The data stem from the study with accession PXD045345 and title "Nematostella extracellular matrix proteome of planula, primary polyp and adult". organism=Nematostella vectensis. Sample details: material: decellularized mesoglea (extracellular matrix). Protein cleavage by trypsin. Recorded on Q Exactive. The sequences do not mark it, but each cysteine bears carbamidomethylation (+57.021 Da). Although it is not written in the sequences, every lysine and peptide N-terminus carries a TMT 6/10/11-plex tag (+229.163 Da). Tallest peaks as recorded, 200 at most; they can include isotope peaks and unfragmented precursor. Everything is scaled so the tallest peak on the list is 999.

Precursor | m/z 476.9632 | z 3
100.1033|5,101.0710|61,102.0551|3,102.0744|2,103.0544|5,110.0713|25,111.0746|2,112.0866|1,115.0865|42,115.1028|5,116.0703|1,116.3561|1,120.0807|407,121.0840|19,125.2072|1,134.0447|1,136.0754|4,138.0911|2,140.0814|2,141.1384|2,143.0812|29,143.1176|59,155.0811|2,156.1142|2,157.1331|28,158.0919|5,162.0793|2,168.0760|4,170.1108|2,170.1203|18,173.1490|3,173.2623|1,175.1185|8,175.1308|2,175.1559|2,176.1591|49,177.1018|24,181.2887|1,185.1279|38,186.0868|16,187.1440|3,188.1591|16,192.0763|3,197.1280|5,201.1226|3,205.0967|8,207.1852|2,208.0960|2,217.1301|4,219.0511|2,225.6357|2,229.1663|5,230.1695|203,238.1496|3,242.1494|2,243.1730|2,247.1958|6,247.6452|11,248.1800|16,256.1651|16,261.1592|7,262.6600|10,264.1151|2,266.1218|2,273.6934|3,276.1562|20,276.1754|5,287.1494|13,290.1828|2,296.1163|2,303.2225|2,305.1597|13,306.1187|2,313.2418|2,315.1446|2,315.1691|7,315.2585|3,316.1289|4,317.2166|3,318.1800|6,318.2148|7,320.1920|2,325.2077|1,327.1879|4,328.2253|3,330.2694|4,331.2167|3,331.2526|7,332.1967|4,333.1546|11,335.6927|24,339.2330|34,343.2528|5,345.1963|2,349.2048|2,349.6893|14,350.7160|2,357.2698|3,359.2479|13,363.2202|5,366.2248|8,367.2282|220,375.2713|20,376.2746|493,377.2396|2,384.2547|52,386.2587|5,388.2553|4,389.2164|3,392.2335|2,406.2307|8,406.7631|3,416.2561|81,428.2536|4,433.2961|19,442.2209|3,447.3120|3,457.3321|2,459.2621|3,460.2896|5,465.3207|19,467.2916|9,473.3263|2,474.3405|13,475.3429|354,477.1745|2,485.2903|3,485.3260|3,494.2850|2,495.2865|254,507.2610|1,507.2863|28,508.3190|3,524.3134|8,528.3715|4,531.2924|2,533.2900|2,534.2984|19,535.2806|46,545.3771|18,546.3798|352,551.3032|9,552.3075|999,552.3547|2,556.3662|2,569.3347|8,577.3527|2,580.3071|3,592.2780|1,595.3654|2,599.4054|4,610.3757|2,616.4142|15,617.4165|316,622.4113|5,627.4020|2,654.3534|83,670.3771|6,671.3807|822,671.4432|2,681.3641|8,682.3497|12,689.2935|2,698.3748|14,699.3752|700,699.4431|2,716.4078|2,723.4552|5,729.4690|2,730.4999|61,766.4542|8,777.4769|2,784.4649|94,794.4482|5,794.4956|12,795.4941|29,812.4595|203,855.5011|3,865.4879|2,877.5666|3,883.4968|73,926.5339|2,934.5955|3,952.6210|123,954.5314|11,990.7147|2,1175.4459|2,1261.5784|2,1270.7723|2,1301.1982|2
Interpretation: HQGFLAAVK
Posterior probability: 0.99
Alternatives: none
Modified residues: only the fixed ones | Formula: C61[13C]8H111N15[15N]2O15 | Calculated monoisotopic mass: 1427.8655 Da | Error: +1.6 ppm | Bonds covered: 8 of 8 | Protein: Uncharacterized protein (NEMVEDRAFT_v1g242847, A7S4R8) | Protein positions: 49-57 | Organism: Nematostella vectensis | Observed mass: 1427.868 Da | Order taken from the database: none
Ions assigned: 101.0710 -> imm. Q; 102.0744 -> imm. Q iso1; 110.0713 -> imm. H; 111.0746 -> imm. H iso1; 115.0865 -> int. AA-28; 120.0807 -> imm. F; 121.0840 -> imm. F iso1; 143.0812 -> int. AA; 157.1331 -> int. LA-28; 158.0919 -> int. QG-28; 177.1018 -> int. GF-28; 185.1279 -> int. LA; 186.0868 -> int. QG; 205.0967 -> int. GF; 230.1695 -> intact tag; 242.1494 -> int. AAV; 256.1651 -> int. LAA; 261.1592 -> int. FL; 273.6934 -> y3^2; 318.1800 -> int. GFL; 332.1967 -> int. FLA; 333.1546 -> int. QGF; 339.2330 -> a1; 359.2479 -> y1-17; 367.2282 -> b1; 376.2746 -> y1; 389.2164 -> int. GFLA; 457.3321 -> y2-18; 467.2916 -> a2; 475.3429 -> y2; 495.2865 -> b2; 524.3134 -> a3; 528.3715 -> y3-18; 534.2984 -> b3-18; 535.2806 -> b3-17; 546.3798 -> y3; 552.3075 -> b3; 599.4054 -> y4-18; 617.4165 -> y4; 671.3807 -> a4; 681.3641 -> b4-18; 682.3497 -> b4-17; 699.3752 -> b4; 730.4999 -> y5; 784.4649 -> a5; 794.4482 -> b5-18; 812.4595 -> b5; 855.5011 -> a6; 865.4879 -> b6-18; 877.5666 -> y6; 883.4968 -> b6; 926.5339 -> a7; 934.5955 -> y7; 954.5314 -> b7